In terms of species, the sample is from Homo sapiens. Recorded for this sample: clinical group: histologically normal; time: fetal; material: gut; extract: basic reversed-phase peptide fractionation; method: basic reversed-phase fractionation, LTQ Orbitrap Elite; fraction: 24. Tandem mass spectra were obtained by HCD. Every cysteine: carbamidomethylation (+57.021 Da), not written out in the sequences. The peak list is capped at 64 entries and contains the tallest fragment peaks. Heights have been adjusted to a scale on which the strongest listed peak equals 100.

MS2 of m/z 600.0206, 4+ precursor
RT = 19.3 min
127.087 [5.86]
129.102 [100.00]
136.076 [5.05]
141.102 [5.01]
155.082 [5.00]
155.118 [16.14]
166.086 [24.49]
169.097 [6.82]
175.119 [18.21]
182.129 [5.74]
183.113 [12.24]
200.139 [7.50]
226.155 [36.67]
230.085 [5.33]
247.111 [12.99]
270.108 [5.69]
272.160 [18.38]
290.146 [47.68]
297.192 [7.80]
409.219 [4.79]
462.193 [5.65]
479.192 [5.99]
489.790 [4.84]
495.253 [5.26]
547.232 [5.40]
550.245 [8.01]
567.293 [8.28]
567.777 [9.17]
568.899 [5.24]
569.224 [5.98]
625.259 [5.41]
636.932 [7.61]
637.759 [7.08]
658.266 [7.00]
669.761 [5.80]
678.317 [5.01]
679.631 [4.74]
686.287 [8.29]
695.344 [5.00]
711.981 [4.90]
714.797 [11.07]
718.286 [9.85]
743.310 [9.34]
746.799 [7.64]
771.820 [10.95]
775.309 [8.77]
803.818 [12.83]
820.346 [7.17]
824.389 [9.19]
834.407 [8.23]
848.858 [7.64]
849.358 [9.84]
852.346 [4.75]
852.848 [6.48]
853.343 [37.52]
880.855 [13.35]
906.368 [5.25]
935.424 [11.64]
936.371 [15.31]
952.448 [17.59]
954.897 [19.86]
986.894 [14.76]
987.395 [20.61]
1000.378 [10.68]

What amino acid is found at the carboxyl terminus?
Residue: arginine (R).

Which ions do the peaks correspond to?
- 136.08: imm Y
- 175.12: y1
- 182.13: b2-H2O
- 183.11: b2-NH3
- 200.14: b2
- 270.11: internal PDG
- 290.15: y2
- 297.19: b3
- 462.19: y4
- 479.19: y14+++
- 495.25: internal PKPDG
- 569.22: y10++
- 625.26: y5
- 637.76: y13-CH4SO++
- 658.27: y21+++
- 669.76: y13++
- 686.29: y14-CH4SO++
- 714.80: y15-CH4SO++
- 718.29: y14++
- 743.31: y16-CH4SO++
- 746.80: y15++
- 771.82: y17-CH4SO++
- 775.31: y16++
- 803.82: y17++
- 820.35: y18-CH4SO++
- 848.86: y19-CH4SO++
- 849.36: y19-CH4SO++ iso1
- 852.35: y18++
- 852.85: y18++ iso1
- 853.34: y8
- 880.86: y19++
- 954.90: y21-CH4SO++
- 986.89: y21++
- 987.40: y21++ iso1
- 1000.38: y9

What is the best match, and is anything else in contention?
KAPKPDGPGGGPGGSHM[Oxidation]GGNYGDDR (confident, 99%)

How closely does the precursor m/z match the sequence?
The theoretical m/z is 600.0214, which gives an error of -1.3 ppm.

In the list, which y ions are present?
y1, y2, y4, y5, y8, y9, y10, y13, y14, y15, y16, y17, y18, y19 and y21.